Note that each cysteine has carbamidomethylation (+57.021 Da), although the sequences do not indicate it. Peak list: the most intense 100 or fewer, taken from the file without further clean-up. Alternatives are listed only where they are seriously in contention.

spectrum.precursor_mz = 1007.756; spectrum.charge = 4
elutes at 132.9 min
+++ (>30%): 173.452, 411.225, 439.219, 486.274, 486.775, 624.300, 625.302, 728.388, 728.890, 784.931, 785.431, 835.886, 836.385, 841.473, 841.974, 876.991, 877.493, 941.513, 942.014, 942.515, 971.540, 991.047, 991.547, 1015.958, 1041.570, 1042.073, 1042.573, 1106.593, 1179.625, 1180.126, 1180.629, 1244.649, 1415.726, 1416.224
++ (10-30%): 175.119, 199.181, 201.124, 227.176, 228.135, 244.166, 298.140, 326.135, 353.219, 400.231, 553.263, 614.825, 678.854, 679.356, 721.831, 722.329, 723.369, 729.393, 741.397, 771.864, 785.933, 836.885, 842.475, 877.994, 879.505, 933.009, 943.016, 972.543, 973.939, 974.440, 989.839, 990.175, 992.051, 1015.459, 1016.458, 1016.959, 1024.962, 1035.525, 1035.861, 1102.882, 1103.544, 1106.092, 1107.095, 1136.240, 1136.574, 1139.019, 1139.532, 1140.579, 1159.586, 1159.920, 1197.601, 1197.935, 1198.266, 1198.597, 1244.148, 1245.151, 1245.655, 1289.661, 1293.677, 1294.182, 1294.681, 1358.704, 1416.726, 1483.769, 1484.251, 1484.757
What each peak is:
175.119,y1 +R
400.231,y4 +PGA
971.540,y10
486.274,y10^2+
614.825,y13^2+ +AAD
678.854,y14^2+ +Q
728.388,y15^2+ +V
784.931,y16^2+ +L
841.473,y17^2+ +I
876.991,y18^2+ +A
941.513,y19^2+ +E
991.047,y20^2+ +V
1041.570,y21^2+ +T
1106.092,y22^2+ +E
1179.625,y23^2+ +F
1244.148,y24^2+ +E
1293.677,y25^2+ +V
326.135,b3 +[Gln->pyro-Glu]-QDV
439.219,b4 +I
553.263,b5 +N
624.300,b6 +A
723.369,b7 +V
721.831,b13^2+
835.886,b15^2+ +VE
973.939,b17^2+ +FE
1140.579,y12-17
1015.459,b18-18^2+
298.140,a3
411.225,a4
199.181,int IL-28
201.124,int TV
227.176,int IL
228.135,int IN
486.775,y10^2+ isotope
625.302,b6 isotope
679.356,y14^2+ isotope
722.329,b13^2+ isotope
728.890,y15^2+ isotope
729.393,y15^2+ 2nd isotope
785.431,y16^2+ isotope
785.933,y16^2+ 2nd isotope
836.385,b15^2+ isotope
836.885,b15^2+ 2nd isotope
841.974,y17^2+ isotope
842.475,y17^2+ 2nd isotope
877.493,y18^2+ isotope
877.994,y18^2+ 2nd isotope
942.014,y19^2+ isotope
942.515,y19^2+ 2nd isotope
943.016,y19^2+ 3rd isotope
972.543,y10 isotope
974.440,b17^2+ isotope
991.547,y20^2+ isotope
992.051,y20^2+ 2nd isotope
1015.958,b18-18^2+ isotope
1016.458,b18-18^2+ 2nd isotope
1016.959,b18-18^2+ 3rd isotope
1042.073,y21^2+ isotope
1042.573,y21^2+ 2nd isotope
1106.593,y22^2+ isotope
1107.095,y22^2+ 2nd isotope
1180.126,y23^2+ isotope
1180.629,y23^2+ 2nd isotope
1244.649,y24^2+ isotope
1245.151,y24^2+ 2nd isotope
1245.655,y24^2+ 3rd isotope
1294.182,y25^2+ isotope
1294.681,y25^2+ 2nd isotope
Best hit: [Gln->pyro-Glu]-QDVINAVMAHHNEVEFETVEAILVQAADAVSASRPGAR [very high, 99%]
PTMs: cyclisation to pyroglutamate on the N-terminus; Theoretical neutral mass: 4026.9858 Da; Bonds covered: 21 of 37; Taxon: Fusobacterium nucleatum; Precursor neutral mass: 4026.995 Da

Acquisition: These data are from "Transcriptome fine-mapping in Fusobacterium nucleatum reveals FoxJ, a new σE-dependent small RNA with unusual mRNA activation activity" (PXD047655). Derived from Fusobacterium nucleatum subsp. nucleatum ATCC 23726. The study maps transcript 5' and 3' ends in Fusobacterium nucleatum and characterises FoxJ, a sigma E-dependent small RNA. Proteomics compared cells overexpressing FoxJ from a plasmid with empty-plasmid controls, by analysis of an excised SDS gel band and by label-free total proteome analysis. Sample details: strain: ATCC 23726; material: cells; genome: NZ_CP028109.1. The digest was prepared with trypsin. For these measurements the instrument was Orbitrap Fusion and fragmentation was done by HCD.